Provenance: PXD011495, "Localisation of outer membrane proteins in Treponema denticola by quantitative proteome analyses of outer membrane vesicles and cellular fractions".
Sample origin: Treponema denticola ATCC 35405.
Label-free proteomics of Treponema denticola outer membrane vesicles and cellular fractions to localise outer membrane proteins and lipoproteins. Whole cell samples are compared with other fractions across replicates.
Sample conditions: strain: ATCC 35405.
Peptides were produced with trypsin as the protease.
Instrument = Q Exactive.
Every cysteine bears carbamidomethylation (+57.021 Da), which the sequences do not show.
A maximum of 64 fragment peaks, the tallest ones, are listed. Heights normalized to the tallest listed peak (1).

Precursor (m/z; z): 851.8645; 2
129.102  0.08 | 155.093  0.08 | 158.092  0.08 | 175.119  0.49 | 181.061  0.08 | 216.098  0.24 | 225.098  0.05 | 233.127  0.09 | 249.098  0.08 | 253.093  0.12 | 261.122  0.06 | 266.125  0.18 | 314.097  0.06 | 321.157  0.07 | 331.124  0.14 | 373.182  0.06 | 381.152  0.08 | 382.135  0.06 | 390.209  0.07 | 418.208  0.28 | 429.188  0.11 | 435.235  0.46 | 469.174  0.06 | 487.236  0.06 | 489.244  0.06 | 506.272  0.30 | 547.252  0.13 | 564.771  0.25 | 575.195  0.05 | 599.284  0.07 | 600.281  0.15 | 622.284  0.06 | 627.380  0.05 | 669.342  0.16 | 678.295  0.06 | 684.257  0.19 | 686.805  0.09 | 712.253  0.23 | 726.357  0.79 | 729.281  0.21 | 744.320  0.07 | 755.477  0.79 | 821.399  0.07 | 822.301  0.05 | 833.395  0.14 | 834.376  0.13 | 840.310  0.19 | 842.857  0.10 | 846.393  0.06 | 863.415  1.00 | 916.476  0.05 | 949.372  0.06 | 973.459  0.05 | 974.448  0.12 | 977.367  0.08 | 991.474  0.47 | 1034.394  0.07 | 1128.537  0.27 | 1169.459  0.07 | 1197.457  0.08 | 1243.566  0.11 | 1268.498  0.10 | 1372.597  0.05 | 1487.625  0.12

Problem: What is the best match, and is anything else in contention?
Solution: SQDEDHQHGYAPYR
Confidence: 99%

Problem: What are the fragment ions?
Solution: 158.092 [y1-NH3] | 175.119 [y1] | 216.098 [b2] | 225.098 [DH-CO internal] | 233.127 [PY-CO internal] | 253.093 [DH internal] | 261.122 [PY internal] | 266.125 [HQ internal] | 314.097 [b3-NH3] | 321.157 [y2-NH3] | 331.124 [b3] | 381.152 [DHQ internal] | 382.135 [EDH internal] | 418.208 [y3-NH3] | 429.188 [HGYA internal] | 435.235 [y3] | 489.244 [y4-NH3] | 506.272 [y4] | 564.771 [y9++] | 575.195 [b5] | 622.284 [y10++] | 669.342 [y5] | 678.295 [y11-NH3++] | 684.257 [a6] | 686.805 [y11++] | 712.253 [b6] | 726.357 [y6] | 744.320 [y12++] | 822.301 [b7-H2O] | 840.310 [b7] | 842.857 [p-H2O++] | 846.393 [y7-NH3] | 863.415 [y7] | 949.372 [a8] | 974.448 [y8-NH3] | 977.367 [b8] | 991.474 [y8] | 1034.394 [b9] | 1128.537 [y9] | 1169.459 [a10] | 1197.457 [b10] | 1243.566 [y10] | 1268.498 [b11] | 1372.597 [y11] | 1487.625 [y12]